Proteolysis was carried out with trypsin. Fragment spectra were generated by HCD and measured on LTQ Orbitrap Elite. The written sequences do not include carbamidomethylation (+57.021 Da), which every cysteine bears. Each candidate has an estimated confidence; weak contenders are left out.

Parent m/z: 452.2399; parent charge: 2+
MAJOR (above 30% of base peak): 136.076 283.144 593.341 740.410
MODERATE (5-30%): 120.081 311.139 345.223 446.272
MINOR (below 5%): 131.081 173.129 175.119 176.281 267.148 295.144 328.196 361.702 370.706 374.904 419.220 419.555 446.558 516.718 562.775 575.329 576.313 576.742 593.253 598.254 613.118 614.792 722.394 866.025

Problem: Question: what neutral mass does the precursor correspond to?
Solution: M = (m/z − 1.00728) × 2 = 902.465 Da.

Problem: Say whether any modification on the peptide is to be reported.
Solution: Modifications to report: none.

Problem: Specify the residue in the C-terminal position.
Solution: The residue is arginine (R).

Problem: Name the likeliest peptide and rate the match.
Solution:
  YFFTGLR	confident, 99%

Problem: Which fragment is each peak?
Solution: 593.341 (y5) | 283.144 (a2) | 136.076 (immonium Y) | 740.410 (y6) | 446.272 (y4) | 311.139 (b2) | 120.081 (immonium F) | 345.223 (y3) | 575.329 (y5-H2O) | 175.119 (y1) | 267.148 (internal-FF-CO) | 370.706 (y6^2) | 722.394 (y6-H2O) | 361.702 (y6-H2O^2) | 295.144 (internal-FF) | 576.313 (y5-NH3) | 328.196 (y3-NH3)

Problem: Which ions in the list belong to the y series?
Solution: y1, y3, y4, y5 and y6.

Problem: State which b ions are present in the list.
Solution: b2.

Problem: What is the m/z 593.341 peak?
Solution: The ion observed at m/z 593.341 is y5. It represents the last 5 residues (FTGLR), charge 1+.

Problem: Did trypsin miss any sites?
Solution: No missed cleavages.